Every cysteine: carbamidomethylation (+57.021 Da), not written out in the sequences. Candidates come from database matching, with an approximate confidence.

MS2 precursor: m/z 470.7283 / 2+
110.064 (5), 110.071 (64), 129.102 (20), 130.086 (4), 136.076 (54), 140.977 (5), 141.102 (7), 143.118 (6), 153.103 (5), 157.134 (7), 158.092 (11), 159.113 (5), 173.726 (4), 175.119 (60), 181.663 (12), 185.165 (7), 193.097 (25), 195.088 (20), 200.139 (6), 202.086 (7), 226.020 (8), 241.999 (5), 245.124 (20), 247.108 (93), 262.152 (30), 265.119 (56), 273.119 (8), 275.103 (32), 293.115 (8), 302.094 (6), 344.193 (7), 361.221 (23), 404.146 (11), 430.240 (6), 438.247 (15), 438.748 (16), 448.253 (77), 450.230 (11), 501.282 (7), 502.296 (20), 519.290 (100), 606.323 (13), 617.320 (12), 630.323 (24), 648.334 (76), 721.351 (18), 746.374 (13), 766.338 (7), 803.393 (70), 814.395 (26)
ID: HGEDLVDR, very high
PTMs: none; Elemental formula: C38H61N13O15; Calculated mass: 939.4410 Da; Error: +1.1 ppm; Explained intensity: 25%; Backbone bonds with an ion: 5 of 7; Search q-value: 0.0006; Measured neutral mass: 939.442 Da
What each peak is:
* 175.119 = y(1)
* 502.296 = y(4)
* 617.320 = y(5)
* 746.374 = y(6)
* 803.393 = y(7)
* 195.088 = b(2)
* 766.338 = b(7)
* 158.092 = y(1)-NH3
* 273.119 = y(2)-NH3
* 110.071 = imm H
Apparently also in the isolation window: EYEASVSR/2 at m/z 470.72, with y(2) 262.152, b(2) 293.115, y(3) 361.221, y(4) 448.253, y(5) 519.290, y(6) 648.334

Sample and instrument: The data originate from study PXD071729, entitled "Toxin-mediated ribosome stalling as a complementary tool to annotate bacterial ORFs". Material from Mycobacterium tuberculosis H37Rv was analysed. Proteins were digested with trypsin. Recorded on Orbitrap Eclipse.